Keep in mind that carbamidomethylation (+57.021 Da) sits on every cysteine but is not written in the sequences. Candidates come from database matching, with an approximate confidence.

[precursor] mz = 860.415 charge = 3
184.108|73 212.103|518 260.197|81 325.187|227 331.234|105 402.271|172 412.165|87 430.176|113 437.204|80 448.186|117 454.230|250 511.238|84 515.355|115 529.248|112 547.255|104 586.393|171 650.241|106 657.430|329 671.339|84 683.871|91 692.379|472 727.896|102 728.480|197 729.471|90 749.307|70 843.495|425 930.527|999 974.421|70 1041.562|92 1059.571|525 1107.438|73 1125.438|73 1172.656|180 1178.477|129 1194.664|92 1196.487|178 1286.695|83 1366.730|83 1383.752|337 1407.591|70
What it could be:
1. GMSTAVGDEGGYAPNLESN[Deamidated]AAALAAIK: 0.98
Formula: C109H175N29O41S | Monoisotopic mass: 2578.2221 Da | Share of listed intensity explained: 86% | Cleavages seen: 15 of 26
Annotation:
184.108|73 [internal PN-28] 212.103|518 [internal PN] 260.197|81 [y2] 325.187|227 [internal PNL] 331.234|105 [y3] 402.271|172 [y4] 412.165|87 [n/a] 430.176|113 [b5-18] 437.204|80 [n/a] 448.186|117 [b5] 454.230|250 [internal PNLE] 511.238|84 [n/a] 515.355|115 [y5] 529.248|112 [b6-18] 547.255|104 [b6] 586.393|171 [y6] 650.241|106 [n/a] 657.430|329 [y7] 671.339|84 [n/a] 683.871|91 [y14-17^2] 692.379|472 [y14^2] 727.896|102 [y15^2] 728.480|197 [n/a] 729.471|90 [n/a] 749.307|70 [n/a] 843.495|425 [y9] 930.527|999 [y10] 974.421|70 [n/a] 1041.562|92 [y11-18] 1059.571|525 [y11] 1107.438|73 [b12-18] 1125.438|73 [n/a] 1172.656|180 [y12] 1178.477|129 [b13-18] 1194.664|92 [n/a] 1196.487|178 [b13] 1286.695|83 [y13] 1366.730|83 [y14-17] 1383.752|337 [y14] 1407.591|70 [b15]

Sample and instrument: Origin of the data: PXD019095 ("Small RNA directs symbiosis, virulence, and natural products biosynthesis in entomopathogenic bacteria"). The sample analysed here came from Photorhabdus laumondii. Proteolytic enzyme: trypsin. The mass spectrometer was Q Exactive.